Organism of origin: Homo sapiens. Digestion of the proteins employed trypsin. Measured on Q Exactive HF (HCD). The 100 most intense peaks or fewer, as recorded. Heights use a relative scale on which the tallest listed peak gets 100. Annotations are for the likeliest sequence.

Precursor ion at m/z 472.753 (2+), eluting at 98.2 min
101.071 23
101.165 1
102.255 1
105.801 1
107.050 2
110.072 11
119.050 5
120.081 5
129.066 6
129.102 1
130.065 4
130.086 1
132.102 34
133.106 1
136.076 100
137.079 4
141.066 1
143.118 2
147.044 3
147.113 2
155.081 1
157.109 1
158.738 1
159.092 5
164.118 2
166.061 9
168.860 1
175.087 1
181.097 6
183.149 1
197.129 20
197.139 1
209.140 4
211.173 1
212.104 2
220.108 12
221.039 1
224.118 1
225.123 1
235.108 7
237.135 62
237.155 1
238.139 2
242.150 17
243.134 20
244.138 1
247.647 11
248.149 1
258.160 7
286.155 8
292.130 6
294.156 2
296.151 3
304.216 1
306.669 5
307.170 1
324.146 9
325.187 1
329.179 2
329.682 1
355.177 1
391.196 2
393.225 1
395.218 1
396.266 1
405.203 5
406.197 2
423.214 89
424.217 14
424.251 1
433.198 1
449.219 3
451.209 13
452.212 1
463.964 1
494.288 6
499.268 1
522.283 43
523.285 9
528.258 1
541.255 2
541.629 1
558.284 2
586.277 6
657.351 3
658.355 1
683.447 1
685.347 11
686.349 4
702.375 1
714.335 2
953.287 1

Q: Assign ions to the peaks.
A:
136.076 → imm. Y
423.214 → b3
237.135 → b2
522.283 → b4
132.102 → y1
101.071 → imm. Q
243.134 → y2-NH3
242.150 → y2-H2O
424.217 → b3 iso1
110.072 → imm. H
685.347 → b5
523.285 → b4 iso1
324.146 → internal-HW
286.155 → internal-WV
258.160 → internal-WV-CO
586.277 → internal-HWVY
292.130 → internal-YQ
494.288 → a4
405.203 → b3-H2O
159.092 → imm. W
686.349 → b5 iso1
137.079 → imm. Y iso1
209.140 → a2
296.151 → internal-HW-CO
657.351 → a5
449.219 → internal-WVY
238.139 → b2 iso1
406.197 → y3-NH3
391.196 → internal-VYQ
133.106 → y1 iso1
658.355 → a5 iso1
244.138 → y2-NH3 iso1
395.218 → a3

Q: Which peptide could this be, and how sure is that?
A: VHWVYQL
Chance of being right: 95%

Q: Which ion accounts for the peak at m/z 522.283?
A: m/z 522.283, ion b4, the first 4 residues (VHWV), charge 1+.

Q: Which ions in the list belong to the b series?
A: b2, b3, b4 and b5.

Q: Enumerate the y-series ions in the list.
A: y1.